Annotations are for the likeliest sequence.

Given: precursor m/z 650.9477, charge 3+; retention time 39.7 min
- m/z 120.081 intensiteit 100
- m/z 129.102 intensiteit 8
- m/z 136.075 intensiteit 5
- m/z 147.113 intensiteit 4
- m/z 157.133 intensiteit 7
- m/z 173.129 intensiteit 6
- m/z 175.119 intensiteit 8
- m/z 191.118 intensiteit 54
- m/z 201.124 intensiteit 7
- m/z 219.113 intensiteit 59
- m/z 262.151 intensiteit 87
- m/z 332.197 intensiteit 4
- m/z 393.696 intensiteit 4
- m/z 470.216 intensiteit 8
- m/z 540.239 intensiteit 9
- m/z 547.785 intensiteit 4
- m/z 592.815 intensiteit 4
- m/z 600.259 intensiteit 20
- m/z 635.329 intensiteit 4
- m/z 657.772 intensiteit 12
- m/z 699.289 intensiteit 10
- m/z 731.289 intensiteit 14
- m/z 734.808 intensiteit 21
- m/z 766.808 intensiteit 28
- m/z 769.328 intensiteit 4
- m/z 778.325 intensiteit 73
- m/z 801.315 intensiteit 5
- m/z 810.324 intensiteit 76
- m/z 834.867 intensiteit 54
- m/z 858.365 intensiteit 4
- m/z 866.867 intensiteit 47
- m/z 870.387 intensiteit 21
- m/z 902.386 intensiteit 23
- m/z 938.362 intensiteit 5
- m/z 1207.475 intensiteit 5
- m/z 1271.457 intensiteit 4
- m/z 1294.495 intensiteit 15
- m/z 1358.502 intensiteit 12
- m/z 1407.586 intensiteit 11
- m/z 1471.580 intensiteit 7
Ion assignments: 175.12 (y1 +R), 262.15 (y2 +S), 540.24 (y4 +YD), 470.22 (y7++ +QRD), 600.26 (y9++ +ME), 657.77 (y10++ +D), 731.29 (y11++ +M(+15.99)), 766.81 (y12++ +A), 810.32 (y13++ +S), 866.87 (y14++ +L), 902.39 (y15++ +A), 219.11 (b2 +FA), 332.20 (b3 +L), 699.29 (y11-CH4SO++), 734.81 (y12-CH4SO++), 778.33 (y13-CH4SO++), 801.32 (y13-H2O++), 834.87 (y14-CH4SO++), 870.39 (y15-CH4SO++), 191.12 (a2), 173.13 (int. LS-CO), 201.12 (int. LS), 120.08 (immonium F), 136.08 (immonium Y)
Potential peptides:
1) FALSAM(+15.99)DMEQRDYDSR | secure, 99%
Modifications: oxidation on M6 | Formula: C80H123N23O30S2 | Theoretical neutral mass: 1949.8248 Da | Error: -1.8 ppm | Share of listed intensity explained: 88% | Cleavages seen: 11 of 15 | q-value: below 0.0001 | Neutral mass: 1949.821 Da

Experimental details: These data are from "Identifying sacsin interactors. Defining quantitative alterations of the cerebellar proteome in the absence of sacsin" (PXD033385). The study covers Homo sapiens and Mus musculus. Sample conditions: strain: C57BL/6; material: cerebellum; genotype: Sacs knockout; extract: whole tissue lysate (8 M urea); method: Orbitrap Exploris 480. Protein digestion was performed with trypsin. The method of fragmentation was HCD.